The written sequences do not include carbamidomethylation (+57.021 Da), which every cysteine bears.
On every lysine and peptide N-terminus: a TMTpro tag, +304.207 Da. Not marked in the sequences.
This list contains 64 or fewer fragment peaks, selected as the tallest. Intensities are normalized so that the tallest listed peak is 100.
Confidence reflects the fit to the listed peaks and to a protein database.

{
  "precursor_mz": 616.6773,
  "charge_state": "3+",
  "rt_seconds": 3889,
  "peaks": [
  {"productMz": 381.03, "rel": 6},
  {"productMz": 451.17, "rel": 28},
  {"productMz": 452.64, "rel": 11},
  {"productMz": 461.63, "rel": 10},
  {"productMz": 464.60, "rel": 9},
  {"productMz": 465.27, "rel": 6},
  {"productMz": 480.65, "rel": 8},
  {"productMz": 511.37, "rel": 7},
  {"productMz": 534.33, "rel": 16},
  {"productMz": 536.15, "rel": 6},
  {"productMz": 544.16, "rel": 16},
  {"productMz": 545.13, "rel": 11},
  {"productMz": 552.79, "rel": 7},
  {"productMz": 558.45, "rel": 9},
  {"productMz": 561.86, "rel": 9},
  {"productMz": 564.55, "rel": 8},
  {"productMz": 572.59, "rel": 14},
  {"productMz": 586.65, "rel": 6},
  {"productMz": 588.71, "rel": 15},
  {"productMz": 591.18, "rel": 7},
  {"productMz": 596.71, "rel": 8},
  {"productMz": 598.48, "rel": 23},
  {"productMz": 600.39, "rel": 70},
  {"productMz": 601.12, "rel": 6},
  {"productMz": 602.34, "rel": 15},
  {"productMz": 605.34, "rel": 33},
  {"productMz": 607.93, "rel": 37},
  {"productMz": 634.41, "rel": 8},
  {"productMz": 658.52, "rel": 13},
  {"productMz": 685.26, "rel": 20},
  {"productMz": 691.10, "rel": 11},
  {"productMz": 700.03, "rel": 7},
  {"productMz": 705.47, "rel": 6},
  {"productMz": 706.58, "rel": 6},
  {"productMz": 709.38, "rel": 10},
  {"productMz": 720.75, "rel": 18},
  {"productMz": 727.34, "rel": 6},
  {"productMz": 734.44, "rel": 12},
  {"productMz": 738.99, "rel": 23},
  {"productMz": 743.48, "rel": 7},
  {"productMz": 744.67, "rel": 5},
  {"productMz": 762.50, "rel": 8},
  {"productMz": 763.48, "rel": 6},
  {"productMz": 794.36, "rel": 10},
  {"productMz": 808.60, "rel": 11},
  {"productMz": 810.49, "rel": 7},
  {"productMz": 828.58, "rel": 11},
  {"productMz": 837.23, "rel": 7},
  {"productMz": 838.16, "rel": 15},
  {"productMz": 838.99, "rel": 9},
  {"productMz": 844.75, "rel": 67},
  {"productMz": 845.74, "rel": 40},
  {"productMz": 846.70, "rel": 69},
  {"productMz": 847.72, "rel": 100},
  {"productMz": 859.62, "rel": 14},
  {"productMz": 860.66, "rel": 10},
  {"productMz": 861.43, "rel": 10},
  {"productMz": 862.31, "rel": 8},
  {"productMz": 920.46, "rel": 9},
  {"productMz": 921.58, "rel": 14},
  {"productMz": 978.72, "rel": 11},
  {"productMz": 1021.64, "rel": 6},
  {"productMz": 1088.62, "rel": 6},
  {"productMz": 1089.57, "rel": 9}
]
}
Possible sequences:
#1 RWLPAGTGPQAFSR	confident
Formula: C78[13C]7H131N23[15N]2O21
Calculated mass: 1847.0127 Da
Precursor mass error: -1.4 ppm
Backbone bonds with an ion: 6 of 13
From protein: Vasodilator-stimulated phosphoprotein (VASP, P50552)
Protein's organism: Homo sapiens
Neutral mass: 1847.010 Da
Residues whose order the peaks leave open: R1-L3, P4-A5, G6-T7, P9-A11, S13-R14
Annotation: b7++ at 544.16; b8++ at 572.59; b10++ or y13-H2O++ at 685.26; y6 at 705.47; b11++ at 720.75; b3-NH3 at 743.48; y7 at 762.50; b12++ at 794.36; b13-H2O++ at 828.58; y9 at 920.46; y11 at 1088.62

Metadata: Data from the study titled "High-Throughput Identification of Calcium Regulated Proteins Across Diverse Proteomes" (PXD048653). The biological source of the sample is Homo sapiens. Conditions of this sample: strain: HEK293T; material: cell lysate, soluble fraction after heating; treatment: thermal gradient 42-62 °C (PISA); fraction: 2. Digested with trypsin. Instrument and fragmentation method: Orbitrap Eclipse, CID. MS2 resolution: low (0.5 m/z tolerance).